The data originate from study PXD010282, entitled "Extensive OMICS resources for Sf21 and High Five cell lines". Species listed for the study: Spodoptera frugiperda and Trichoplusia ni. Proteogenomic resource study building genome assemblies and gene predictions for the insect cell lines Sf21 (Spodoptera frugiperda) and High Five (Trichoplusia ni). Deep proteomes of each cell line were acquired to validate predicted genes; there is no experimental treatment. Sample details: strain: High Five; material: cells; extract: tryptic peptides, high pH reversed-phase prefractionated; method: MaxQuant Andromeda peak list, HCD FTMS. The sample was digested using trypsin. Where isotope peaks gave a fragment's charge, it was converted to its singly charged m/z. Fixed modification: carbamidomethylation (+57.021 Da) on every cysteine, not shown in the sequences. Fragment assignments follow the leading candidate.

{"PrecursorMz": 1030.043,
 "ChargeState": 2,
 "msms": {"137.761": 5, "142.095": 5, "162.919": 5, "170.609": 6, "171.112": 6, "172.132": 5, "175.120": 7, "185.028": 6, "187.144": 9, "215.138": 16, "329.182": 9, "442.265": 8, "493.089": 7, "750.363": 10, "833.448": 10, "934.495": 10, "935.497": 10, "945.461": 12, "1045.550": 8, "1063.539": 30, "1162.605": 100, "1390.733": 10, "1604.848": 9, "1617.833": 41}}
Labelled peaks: y1 175.120, y8 833.448, y9 934.495, y10 1063.539, y11 1162.605, y15 1617.833, b2 215.138, b3 329.182, b4 442.265, a2 187.144, y9 isotope 935.497
Putative peptide: TLNINNNIVETTGTVNSVR (90%)
Modifications: none
Monoisotopic mass: 2058.0705 Da
Matched intensity: 72%
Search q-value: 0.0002
Protein: Uncharacterized protein LOC113495895 (LOC113495895, A0A7E5VRC4)
Protein's organism: Trichoplusia ni
Observed mass: 2058.071 Da
Residues whose order the peaks leave open: T1-L2, N5-I8, T12-V18